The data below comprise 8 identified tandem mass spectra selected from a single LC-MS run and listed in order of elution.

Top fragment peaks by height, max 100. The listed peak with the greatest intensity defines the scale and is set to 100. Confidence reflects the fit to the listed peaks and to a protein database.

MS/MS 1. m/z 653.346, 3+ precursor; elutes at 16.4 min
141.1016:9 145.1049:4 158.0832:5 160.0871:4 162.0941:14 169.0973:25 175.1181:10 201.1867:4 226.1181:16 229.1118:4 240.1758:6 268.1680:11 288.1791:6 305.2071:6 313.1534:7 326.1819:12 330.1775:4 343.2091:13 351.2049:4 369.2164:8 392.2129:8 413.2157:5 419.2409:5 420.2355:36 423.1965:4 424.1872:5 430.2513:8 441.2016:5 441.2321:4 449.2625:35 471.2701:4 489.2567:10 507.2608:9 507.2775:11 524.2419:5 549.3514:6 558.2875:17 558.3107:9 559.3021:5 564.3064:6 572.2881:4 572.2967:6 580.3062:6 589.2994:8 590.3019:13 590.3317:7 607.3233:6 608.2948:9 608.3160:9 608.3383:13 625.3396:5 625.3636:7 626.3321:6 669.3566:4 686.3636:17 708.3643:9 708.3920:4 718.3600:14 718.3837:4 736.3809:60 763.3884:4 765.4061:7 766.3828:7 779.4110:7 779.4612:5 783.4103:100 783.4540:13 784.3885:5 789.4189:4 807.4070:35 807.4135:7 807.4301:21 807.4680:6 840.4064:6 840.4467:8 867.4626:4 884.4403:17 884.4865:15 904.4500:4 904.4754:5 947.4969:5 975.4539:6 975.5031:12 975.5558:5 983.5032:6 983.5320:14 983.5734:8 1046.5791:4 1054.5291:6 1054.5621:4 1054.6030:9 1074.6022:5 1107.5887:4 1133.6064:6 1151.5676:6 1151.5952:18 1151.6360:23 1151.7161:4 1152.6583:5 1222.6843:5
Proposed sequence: (itraq8)-DSTQAPAVTPQSQPAR (99%)
Fragment matches: 175.1181 = y1, 343.2091 = y3, 471.2701 = y4, 686.3636 = y6, 783.4103 = y7, 392.2129 = y7++, 983.5320 = y9, 1054.5621 = y10, 1151.6360 = y11, 420.2355 = b1, 507.2775 = b2, 608.3160 = b3, 736.3809 = b4, 807.4135 = b5, 904.4754 = b6, 975.5031 = b7, 326.1819 = y3-NH3, 765.4061 = y7-H2O, 766.3828 = y7-NH3, 1133.6064 = y11-H2O, 489.2567 = b2-H2O, 590.3019 = b3-H2O, 718.3600 = b4-H2O, 789.4189 = b5-H2O, 141.1016 = internal AP-CO, 169.0973 = internal AP, 226.1181 = internal PQ, 268.1680 = internal PAV, 313.1534 = internal PQS, 369.2164 = internal PAVT

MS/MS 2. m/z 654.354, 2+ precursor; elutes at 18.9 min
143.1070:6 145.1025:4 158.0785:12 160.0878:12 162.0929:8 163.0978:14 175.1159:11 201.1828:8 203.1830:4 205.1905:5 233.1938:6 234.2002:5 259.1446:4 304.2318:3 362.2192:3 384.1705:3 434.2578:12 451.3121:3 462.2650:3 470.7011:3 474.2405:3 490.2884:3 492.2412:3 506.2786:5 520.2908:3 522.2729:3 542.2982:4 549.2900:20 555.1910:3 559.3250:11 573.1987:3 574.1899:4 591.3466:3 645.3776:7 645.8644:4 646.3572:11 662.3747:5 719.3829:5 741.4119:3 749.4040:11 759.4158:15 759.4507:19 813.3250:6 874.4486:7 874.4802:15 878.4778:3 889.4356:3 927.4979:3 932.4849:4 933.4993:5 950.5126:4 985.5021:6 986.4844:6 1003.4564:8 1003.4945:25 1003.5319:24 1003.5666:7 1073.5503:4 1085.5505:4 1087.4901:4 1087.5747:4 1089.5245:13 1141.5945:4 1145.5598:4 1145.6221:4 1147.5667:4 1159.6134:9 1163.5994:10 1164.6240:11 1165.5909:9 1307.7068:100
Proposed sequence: (itraq8)-EDLSPSVTR (99%)
Fragment matches: 175.1159 = y1, 462.2650 = y4, 559.3250 = y5, 646.3572 = y6, 759.4507 = y7, 874.4486 = y8, 434.2578 = b1, 549.2900 = b2, 662.3747 = b3, 749.4040 = b4, 933.4993 = b6, 259.1446 = y2-NH3, 542.2982 = y5-NH3, 741.4119 = y7-H2O

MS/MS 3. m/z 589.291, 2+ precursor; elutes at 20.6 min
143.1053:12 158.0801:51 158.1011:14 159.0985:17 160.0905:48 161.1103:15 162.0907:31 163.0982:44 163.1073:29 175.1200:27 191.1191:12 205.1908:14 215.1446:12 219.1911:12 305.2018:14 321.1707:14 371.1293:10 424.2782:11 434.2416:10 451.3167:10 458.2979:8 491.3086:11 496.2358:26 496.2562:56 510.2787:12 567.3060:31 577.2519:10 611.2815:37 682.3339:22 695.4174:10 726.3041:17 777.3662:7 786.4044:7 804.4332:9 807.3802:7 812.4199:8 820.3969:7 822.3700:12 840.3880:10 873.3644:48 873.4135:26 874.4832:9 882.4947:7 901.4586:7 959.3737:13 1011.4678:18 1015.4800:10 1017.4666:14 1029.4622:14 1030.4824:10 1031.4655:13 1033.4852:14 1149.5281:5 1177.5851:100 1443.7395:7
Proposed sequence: (itraq8)-FDDGTYR (98%)
Fragment matches: 175.1200 = y1, 496.2562 = y4, 611.2815 = y5, 726.3041 = y6, 567.3060 = b2, 682.3339 = b3, 840.3880 = b5, 424.2782 = a1, 1177.5851 = p

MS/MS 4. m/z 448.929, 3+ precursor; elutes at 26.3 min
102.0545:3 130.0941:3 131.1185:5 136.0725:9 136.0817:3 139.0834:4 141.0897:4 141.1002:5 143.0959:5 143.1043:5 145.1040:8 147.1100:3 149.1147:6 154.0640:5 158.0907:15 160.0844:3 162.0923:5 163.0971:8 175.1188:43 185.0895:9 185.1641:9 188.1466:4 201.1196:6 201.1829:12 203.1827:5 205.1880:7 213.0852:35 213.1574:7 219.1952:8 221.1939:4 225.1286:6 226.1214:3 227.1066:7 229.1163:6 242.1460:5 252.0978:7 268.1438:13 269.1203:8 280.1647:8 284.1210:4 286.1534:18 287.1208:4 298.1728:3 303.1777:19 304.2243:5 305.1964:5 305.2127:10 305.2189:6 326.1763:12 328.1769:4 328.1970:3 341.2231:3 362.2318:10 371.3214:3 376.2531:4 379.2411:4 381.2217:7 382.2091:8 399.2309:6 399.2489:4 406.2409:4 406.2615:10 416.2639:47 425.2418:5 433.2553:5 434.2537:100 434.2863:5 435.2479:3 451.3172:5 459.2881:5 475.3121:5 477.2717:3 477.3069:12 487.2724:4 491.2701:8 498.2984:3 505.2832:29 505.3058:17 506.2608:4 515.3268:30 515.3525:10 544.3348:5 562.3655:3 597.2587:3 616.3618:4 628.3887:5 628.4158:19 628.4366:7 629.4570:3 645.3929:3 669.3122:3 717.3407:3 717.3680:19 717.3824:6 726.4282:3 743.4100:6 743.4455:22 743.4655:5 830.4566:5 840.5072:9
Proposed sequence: (itraq8)-EAPDLVLQR (99%)
Fragment matches: 175.1188 = y1, 303.1777 = y2, 416.2639 = y3, 515.3268 = y4, 628.4158 = y5, 743.4455 = y6, 840.5072 = y7, 434.2537 = b1, 505.2832 = b2, 717.3680 = b4, 830.4566 = b5, 158.0907 = y1-NH3, 286.1534 = y2-NH3, 399.2309 = y3-NH3, 498.2984 = y4-NH3, 726.4282 = y6-NH3, 487.2724 = b2-H2O, 406.2615 = a1, 477.3069 = a2, 213.0852 = internal PD, 229.1163 = internal DL, 425.2418 = internal PDLV, 102.0545 = imm(E), 305.2127 = whole tag

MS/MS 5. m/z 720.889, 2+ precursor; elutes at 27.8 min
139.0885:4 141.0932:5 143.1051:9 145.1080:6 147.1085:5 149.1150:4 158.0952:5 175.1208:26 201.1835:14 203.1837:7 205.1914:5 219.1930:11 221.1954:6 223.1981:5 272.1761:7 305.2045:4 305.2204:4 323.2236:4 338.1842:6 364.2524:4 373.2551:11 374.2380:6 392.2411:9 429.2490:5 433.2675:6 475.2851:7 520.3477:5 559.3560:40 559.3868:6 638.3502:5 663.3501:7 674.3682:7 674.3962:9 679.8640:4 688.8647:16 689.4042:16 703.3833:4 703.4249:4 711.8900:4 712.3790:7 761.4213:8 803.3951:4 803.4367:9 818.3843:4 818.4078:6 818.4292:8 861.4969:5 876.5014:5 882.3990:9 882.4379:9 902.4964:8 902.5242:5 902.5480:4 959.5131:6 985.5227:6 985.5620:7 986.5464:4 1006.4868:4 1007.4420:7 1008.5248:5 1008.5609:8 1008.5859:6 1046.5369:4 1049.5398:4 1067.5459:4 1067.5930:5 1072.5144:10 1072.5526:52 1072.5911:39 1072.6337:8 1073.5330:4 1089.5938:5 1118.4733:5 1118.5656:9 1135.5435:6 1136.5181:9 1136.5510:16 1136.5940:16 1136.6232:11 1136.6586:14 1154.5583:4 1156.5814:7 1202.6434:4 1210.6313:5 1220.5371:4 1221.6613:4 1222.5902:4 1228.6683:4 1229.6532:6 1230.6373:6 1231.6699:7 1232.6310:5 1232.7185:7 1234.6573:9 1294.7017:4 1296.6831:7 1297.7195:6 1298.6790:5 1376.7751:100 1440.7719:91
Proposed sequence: (itraq8)-SM(ox)VEDITGLR (90%)
Fragment matches: 175.1208 = y1, 559.3560 = y5, 674.3962 = y6, 803.4367 = y7, 902.4964 = y8, 1049.5398 = y9, 392.2411 = b1, 638.3502 = b3, 882.4379 = b5, 158.0952 = y1-NH3, 429.2490 = y4-NH3, 475.2851 = b2-CH4SO, 818.4292 = b5-CH4SO, 1135.5435 = b8-H2O, 364.2524 = a1, 711.8900 = p-H2O++, 712.3790 = p-NH3++, 1440.7719 = p

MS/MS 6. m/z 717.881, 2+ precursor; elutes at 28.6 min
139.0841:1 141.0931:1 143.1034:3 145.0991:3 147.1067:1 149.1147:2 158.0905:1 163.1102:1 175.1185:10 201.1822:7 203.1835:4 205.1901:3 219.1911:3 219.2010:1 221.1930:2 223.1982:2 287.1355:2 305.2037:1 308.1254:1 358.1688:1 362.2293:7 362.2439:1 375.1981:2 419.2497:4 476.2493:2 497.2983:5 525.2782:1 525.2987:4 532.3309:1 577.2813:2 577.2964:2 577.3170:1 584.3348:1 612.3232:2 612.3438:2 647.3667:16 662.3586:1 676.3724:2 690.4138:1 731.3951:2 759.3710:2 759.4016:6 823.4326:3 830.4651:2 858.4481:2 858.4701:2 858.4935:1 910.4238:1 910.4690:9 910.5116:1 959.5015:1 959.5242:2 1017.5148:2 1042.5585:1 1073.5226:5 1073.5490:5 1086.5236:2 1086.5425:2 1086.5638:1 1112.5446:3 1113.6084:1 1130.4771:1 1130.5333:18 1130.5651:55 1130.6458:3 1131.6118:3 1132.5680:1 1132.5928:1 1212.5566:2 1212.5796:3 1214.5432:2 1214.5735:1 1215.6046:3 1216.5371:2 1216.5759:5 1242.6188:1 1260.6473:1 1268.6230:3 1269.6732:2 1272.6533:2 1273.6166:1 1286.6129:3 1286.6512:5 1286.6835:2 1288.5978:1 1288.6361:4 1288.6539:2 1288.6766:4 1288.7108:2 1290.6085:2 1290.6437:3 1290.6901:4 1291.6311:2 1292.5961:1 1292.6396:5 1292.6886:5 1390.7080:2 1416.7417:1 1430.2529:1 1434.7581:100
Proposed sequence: (itraq8)-GYSFVTTAER (99%)
Fragment matches: 175.1185 = y1, 375.1981 = y3, 476.2493 = y4, 577.2964 = y5, 676.3724 = y6, 823.4326 = y7, 910.4690 = y8, 1073.5226 = y9, 362.2293 = b1, 525.2987 = b2, 612.3232 = b3, 759.4016 = b4, 858.4701 = b5, 959.5242 = b6, 1131.6118 = b8, 1260.6473 = b9, 158.0905 = y1-NH3, 287.1355 = y2-NH3, 358.1688 = y3-NH3, 1042.5585 = b7-H2O, 1113.6084 = b8-H2O, 1242.6188 = b9-H2O, 497.2983 = a2, 584.3348 = a3, 1434.7581 = p

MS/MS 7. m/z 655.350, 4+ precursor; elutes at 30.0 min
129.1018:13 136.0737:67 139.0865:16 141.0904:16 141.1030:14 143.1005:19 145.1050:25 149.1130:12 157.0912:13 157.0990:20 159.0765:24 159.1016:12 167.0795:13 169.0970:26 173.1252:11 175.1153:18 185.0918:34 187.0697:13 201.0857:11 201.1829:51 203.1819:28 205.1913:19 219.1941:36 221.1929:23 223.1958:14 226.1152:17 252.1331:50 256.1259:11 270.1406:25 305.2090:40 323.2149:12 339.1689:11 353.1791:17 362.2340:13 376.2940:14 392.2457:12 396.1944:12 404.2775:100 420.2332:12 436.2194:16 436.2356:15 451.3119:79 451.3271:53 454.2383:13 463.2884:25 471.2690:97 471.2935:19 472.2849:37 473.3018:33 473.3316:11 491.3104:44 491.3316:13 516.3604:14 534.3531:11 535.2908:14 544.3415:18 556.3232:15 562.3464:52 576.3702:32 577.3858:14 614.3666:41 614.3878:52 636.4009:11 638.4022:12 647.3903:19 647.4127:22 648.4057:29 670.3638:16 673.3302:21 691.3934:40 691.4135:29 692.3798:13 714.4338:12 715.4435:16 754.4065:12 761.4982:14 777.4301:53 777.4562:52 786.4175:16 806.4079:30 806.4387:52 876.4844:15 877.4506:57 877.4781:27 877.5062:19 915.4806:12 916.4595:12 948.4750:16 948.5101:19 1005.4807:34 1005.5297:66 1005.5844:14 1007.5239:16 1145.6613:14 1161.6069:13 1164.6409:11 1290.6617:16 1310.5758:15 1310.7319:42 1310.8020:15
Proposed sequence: (itraq8)-VSAENAAGVGEPSPATVYYK(itraq8) (90%)
Fragment matches: 451.3119 = y1, 614.3878 = y2, 777.4562 = y3, 1145.6613 = y7, 404.2775 = b1, 491.3104 = b2, 562.3464 = b3, 691.3934 = b4, 876.4844 = b6, 473.3018 = b2-H2O, 544.3415 = b3-H2O, 534.3531 = a3, 136.0737 = imm(Y)

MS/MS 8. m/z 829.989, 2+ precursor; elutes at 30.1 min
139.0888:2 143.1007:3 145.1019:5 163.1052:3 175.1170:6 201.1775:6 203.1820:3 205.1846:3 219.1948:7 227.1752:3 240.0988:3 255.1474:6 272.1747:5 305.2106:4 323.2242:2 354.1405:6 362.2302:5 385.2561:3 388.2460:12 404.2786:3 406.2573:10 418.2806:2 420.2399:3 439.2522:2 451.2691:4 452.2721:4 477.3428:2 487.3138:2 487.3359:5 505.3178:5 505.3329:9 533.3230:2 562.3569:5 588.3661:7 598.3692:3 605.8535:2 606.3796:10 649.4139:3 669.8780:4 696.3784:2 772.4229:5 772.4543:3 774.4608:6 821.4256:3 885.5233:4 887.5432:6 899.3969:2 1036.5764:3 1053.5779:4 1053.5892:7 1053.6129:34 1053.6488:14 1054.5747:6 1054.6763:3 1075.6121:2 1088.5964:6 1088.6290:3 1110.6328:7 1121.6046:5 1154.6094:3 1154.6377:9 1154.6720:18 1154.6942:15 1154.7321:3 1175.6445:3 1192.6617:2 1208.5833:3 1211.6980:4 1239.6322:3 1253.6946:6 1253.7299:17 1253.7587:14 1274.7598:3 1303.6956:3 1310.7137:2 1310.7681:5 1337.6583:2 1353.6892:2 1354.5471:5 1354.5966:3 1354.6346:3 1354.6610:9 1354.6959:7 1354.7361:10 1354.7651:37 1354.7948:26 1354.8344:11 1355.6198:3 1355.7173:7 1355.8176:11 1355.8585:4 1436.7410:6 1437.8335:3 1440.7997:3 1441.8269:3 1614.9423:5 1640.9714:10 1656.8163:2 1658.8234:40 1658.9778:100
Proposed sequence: (itraq8)-TVTPALSSNVLPR (99%)
Fragment matches: 175.1170 = y1, 272.1747 = y2, 385.2561 = y3, 598.3692 = y5, 772.4229 = y7, 885.5233 = y8, 1053.6129 = y10, 1154.6377 = y11, 1253.7299 = y12, 406.2573 = b1, 505.3329 = b2, 606.3796 = b3, 774.4608 = b5, 887.5432 = b6, 1175.6445 = b9, 255.1474 = y2-NH3, 1036.5764 = y10-NH3, 487.3138 = b2-H2O, 588.3661 = b3-H2O, 477.3428 = a2, 1658.9778 = p, 305.2106 = whole tag

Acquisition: Biological source: Felis catus. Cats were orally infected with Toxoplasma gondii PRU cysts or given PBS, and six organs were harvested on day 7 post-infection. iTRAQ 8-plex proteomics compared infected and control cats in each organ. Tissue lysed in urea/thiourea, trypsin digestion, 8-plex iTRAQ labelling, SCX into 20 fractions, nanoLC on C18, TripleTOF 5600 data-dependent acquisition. Sample details: time: 7 days post-infection. The digesting enzyme was trypsin. Spectra were acquired on TripleTOF 5600.